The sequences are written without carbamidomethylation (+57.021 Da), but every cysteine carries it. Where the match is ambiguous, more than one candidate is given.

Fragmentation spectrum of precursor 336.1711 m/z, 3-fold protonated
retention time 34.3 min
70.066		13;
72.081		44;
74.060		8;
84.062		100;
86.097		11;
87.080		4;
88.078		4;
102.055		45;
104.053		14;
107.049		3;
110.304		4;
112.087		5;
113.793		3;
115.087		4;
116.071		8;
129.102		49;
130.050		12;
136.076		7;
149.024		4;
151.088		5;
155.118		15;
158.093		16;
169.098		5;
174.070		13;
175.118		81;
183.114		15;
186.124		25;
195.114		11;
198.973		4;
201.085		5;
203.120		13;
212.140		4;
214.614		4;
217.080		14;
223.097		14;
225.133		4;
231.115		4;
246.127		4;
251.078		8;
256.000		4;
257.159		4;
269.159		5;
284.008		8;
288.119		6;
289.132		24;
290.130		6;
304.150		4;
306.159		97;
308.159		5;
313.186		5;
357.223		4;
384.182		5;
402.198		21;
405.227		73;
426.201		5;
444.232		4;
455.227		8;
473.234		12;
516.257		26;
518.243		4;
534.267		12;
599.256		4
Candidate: GKTDAEVMR
Posterior probability: 99%
Close rivals: none
Chemical formula: C40H71N13O15S
Calculated mass: 1005.4913 Da
Error: +0.1 ppm
Matched intensity: 59%
Bonds covered: 6 of 8
Species: Streptococcus pneumoniae
Precursor neutral mass: 1005.491 Da
What each peak is:
  306.159 y2
  175.118 y1
  405.227 y3
  102.055 immonium E
  72.081 immonium V
  516.257 y4-H2O
  186.124 b2
  289.132 y2-NH3
  402.198 b4
  158.093 y1-NH3
  104.053 immonium M
  217.080 int TD
  203.120 y3++
  534.267 y4
  473.234 b5
  74.060 immonium T
  455.227 b5-H2O
  288.119 int TDA
  169.098 b2-NH3
  269.159 b3-H2O
  201.085 int AE
  112.087 immonium R-NH3
  231.115 int VM

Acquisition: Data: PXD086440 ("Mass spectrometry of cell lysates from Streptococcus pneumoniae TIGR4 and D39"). Species in the dataset: Streptococcus pneumoniae TIGR4 and Streptococcus pneumoniae D39. The peptides come from proteins digested with trypsin. For these measurements the instrument was Q Exactive HF.